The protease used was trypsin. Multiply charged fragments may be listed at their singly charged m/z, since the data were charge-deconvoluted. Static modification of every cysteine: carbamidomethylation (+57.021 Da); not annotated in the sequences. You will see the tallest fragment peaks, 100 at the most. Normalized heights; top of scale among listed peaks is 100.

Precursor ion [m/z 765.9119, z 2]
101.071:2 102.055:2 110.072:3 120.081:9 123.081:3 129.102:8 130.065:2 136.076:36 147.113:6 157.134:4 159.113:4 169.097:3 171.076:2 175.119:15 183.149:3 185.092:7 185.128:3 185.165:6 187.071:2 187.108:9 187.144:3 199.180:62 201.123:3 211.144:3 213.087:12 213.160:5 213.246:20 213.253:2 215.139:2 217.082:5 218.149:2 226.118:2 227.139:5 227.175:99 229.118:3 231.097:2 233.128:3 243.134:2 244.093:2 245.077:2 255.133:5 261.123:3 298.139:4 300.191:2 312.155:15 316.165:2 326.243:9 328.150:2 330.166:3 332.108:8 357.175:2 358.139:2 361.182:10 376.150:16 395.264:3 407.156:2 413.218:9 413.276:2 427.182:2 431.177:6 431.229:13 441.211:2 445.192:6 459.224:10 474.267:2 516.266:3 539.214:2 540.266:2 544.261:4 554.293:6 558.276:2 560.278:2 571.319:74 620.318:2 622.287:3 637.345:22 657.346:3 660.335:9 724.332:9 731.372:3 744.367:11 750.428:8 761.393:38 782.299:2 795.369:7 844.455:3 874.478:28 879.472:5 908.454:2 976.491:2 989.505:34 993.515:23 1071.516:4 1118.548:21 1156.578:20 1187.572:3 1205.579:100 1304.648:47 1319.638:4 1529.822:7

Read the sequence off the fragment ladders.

Taking the precursor at m/z 765.9119 with its charge of 2+, we get a neutral mass of 1529.809 Da.

y ions: C-terminus first, starting mass water plus a proton (19.018):
y1 175.119: +156.101 = R
y? 361.182: +186.063 = a mass that would fit W, or A + D, or E + G
y? 474.267: +113.085 = L/I
y? 571.319: +97.052 = P
y? 761.393: +190.074 = W(+3.99)
y? 874.478: +113.085 = L/I
y? 989.505: +115.027 = D
y? 1118.548: +129.043 = E
y? 1205.579: +87.031 = S
y? 1304.648: +99.069 = V
Gap from the last y ion to MH+: 226.17 = a mass that would fit L/I + L/I

b ladder, read from the N-terminal end, beginning with a proton (1.007):
b2 227.175: +226.168 = a mass that would fit L/I + L/I
b3 326.243: +99.068 = V
b4 413.276: +87.033 = S
b6 657.346: +244.070 = a mass that would fit D + E, or M(+15.99) + P

That gives [gap 226.168]VSEDLW[Trp->Kynurenin]PL[gap 186.063]R; these steps do not settle the rest. Leu and Ile weigh the same, so both are written L.

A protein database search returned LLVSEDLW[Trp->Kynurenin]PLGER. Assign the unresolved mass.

226.168: LL, 226.168 by calculation
186.063: GE, 186.064 by calculation
Total: 1529.809 Da calculated, 1529.809 Da from the precursor.

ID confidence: 0.90
Explained peaks: y1 (175.119), y3 (361.182), y4 (474.267), y5 (571.319), y6 (761.393), y7 (874.478), y8 (989.505), y9 (1118.548), y10 (1205.579), y11 (1304.648), b2 (227.175), b3 (326.243), b4 (413.276), b6 (657.346), y5-NH3 (554.293), y6-NH3 (744.367), y10-H2O (1187.572), b4-H2O (395.264), a2 (199.180), int VS-CO (159.113), int VS-H2O (169.097), int PL-CO (183.149), int LV-CO (185.165), int GE (187.071), int VS (187.108), int DL-CO (201.123), int PL (211.144), int LV (213.160), int SE (217.082), int DL (229.118), int ED (245.077), int LVS (300.191), int SED (332.108), int VSED (431.177), int SEDL (445.192), E immonium (102.055)